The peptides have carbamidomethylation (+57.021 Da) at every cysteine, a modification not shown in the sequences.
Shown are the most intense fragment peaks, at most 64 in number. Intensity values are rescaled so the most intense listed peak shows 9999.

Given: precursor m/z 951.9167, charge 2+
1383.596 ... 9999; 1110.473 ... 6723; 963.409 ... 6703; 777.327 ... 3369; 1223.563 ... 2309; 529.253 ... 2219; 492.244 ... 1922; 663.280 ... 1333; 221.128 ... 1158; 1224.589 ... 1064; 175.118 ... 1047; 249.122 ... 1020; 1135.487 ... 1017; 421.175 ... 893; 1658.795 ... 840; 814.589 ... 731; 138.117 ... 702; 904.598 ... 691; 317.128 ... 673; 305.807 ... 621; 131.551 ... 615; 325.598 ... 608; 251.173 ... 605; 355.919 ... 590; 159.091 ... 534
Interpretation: FTDGVCLFWNCNVDR (almost certain, 99%)
Modified residues: only the fixed ones
Elemental formula: C83H119N23O25S2
Calculated mass: 1901.8189 Da
Mass error: -0.0 ppm
Share of listed intensity explained: 75%
Bonds covered: 9 of 14
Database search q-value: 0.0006
Neutral mass: 1901.819 Da
Explained peaks:
175.118	y1
663.280	y5
777.327	y6
963.409	y7
1110.473	y8
1223.563	y9
1383.596	y10
249.122	b2
421.175	b4
221.128	a2
317.128	internal-GVC
159.091	immonium W

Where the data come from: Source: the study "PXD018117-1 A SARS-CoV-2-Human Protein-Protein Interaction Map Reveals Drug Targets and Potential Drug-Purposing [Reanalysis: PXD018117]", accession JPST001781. The sample was digested using trypsin. Data acquired on Q Exactive Plus.